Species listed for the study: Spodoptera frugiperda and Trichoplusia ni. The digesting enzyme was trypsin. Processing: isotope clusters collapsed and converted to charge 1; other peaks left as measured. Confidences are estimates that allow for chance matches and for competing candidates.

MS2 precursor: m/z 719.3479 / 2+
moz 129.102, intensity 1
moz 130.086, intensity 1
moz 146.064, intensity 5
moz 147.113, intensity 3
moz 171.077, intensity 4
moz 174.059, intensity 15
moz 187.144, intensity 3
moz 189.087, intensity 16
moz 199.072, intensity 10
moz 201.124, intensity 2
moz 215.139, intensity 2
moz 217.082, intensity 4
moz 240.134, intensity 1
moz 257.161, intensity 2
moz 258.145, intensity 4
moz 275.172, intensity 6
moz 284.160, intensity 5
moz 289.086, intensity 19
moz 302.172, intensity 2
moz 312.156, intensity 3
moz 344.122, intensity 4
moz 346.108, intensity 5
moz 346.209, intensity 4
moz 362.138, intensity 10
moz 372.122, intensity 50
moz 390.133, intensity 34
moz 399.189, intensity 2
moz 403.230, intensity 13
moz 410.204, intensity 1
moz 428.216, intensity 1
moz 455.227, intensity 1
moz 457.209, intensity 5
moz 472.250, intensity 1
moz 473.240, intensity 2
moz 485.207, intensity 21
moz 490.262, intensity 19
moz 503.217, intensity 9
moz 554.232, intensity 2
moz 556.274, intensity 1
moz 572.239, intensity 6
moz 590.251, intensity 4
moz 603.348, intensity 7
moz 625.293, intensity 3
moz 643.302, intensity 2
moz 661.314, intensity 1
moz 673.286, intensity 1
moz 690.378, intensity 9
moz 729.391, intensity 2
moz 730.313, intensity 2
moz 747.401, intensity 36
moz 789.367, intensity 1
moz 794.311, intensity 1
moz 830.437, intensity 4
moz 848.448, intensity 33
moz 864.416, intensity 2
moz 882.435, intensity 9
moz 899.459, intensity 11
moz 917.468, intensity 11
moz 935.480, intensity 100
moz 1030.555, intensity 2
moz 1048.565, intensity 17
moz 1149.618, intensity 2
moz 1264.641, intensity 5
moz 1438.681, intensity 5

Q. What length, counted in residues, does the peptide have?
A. A total of 14 residues.

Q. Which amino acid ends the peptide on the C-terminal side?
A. Lysine (K).

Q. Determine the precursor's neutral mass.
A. 1436.681 Da, the result of (m/z minus 1.00728) times 2.

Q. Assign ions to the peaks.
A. y(1) 147.11 | y(2) 275.17 | y(3) 346.21 | y(4) 403.23 | y(5) 490.26 | y(6) 603.35 | y(7) 690.38 | y(8) 747.40 | y(9) 848.45 | y(10) 935.48 | y(11) 1048.57 | y(12) 1149.62 | y(13) 1264.64 | b(1) 174.06 | b(2) 289.09 | b(3) 390.13 | b(4) 503.22 | b(5) 590.25 | y(1)-H2O 129.10 | y(1)-NH3 130.09 | y(2)-H2O 257.16 | y(2)-NH3 258.15 | y(5)-H2O 472.25 | y(5)-NH3 473.24 | y(8)-H2O 729.39 | y(9)-H2O 830.44 | y(10)-H2O 917.47 | y(11)-H2O 1030.56 | b(3)-H2O 372.12 | b(4)-H2O 485.21 | b(5)-H2O 572.24 | b(6)-H2O 673.29 | b(7)-H2O 730.31 | a(1) 146.06 | a(3) 362.14 | int(ST-H2O) 171.08 | int(TL-CO) 187.14 | int(ST) 189.09 | int(DT-H2O) 199.07 | int(LS) 201.12 | int(TL) 215.14 | int(DT) 217.08 | int(TLS-H2O) 284.16 | int(TLS) 302.17

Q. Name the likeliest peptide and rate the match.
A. (+42.01)-MDTLSTGSLSGAQK (firm)

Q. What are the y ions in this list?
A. y1, y2, y3, y4, y5, y6, y7, y8, y9, y10, y11, y12 and y13.

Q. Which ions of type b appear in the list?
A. b1, b2, b3, b4 and b5.

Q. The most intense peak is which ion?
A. The m/z 935.480 peak is y(10), meaning the last 10 residues (STGSLSGAQK), charge 1+.

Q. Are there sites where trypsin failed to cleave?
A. The peptide contains none.